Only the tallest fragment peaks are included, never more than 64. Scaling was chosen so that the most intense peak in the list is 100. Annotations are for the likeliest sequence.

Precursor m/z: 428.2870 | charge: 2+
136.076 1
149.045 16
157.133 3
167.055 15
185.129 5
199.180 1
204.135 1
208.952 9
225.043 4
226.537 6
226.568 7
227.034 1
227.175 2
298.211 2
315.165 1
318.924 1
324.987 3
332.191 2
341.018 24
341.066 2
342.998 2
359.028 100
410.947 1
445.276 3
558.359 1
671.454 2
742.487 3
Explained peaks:
| m/z | ion |
|---|---|
| 204.135 | y2 +GK |
| 332.191 | y3 +Q |
| 445.276 | y4 +L |
| 558.359 | y5 +L |
| 671.454 | y6 +L |
| 742.487 | y7 +A |
| 185.129 | b2 +IA |
| 298.211 | b3 +L |
| 315.165 | y3-NH3 |
| 157.133 | a2 |
Assignment: IALLLQGK (0.90)
Modifications: none
Elemental formula: C40H74N10O10
Calculated monoisotopic mass: 854.5589 Da
Precursor error: +0.6 ppm
Share of listed intensity explained: 11%
Neutral mass: 854.559 Da
Residues whose order the peaks leave open: G7-K8

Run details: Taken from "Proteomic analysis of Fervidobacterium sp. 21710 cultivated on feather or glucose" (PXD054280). The sample: organism: Fervidobacterium sp; strain: DSM 21710; genome: CP126500. Digestion was done with trypsin. Instrument of acquisition: Orbitrap Exploris 480.